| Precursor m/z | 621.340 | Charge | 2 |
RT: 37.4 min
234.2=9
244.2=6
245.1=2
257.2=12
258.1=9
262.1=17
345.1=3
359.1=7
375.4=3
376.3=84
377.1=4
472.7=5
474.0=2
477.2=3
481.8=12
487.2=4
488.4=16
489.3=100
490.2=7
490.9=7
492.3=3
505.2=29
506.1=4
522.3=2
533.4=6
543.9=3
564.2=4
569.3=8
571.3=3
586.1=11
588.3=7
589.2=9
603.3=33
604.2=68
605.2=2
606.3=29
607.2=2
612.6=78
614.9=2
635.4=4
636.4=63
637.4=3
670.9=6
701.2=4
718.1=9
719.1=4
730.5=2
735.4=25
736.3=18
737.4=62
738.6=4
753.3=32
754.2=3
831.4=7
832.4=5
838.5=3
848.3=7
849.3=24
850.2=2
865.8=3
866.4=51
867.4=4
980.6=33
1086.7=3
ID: NFNETFLK[+229.1629] [confident]
Molecular formula: C55[13C]4H89N12[15N]O16
Theoretical neutral mass: 1240.6655 Da
Bonds covered: 6 of 7
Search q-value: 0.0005
Observed mass: 1240.665 Da
Order taken from the database: N1-F2
Peak annotations: 489.3: y2+; 376.3: y1+; 612.6: p-H2O++; 636.4: y3+; 737.4: y4+; 866.4: y5+; 980.6: y6+; 753.3: b6+; 505.2: b4+; 606.3: b5+; 735.4: b6-H2O+; 849.3: b7-NH3+; 262.1: b2+; 481.8: y6-H2O++; 589.2: b5-NH3+; 234.2: a2+; 848.3: b7-H2O+; 490.2: y2+ isotope; 359.1: b3-NH3+; 490.9: y6++; 588.3: b5-H2O+; 244.2: b2-H2O+; 867.4: y5+ isotope; 506.1: b4+ isotope; 377.1: y1+ isotope; 487.2: b4-H2O+; 738.6: y4+ isotope; 637.4: y3+ isotope; 477.2: a4+; 754.2: b6+ isotope; 850.2: b7-NH3+ isotope; 607.2: b5+ isotope

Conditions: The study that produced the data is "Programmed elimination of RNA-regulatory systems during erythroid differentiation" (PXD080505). Organisms in this study: Homo sapiens and Mus musculus. The protease here was trypsin. These are CID spectra. Fragments were measured at unit resolution, so match them within 0.5 m/z.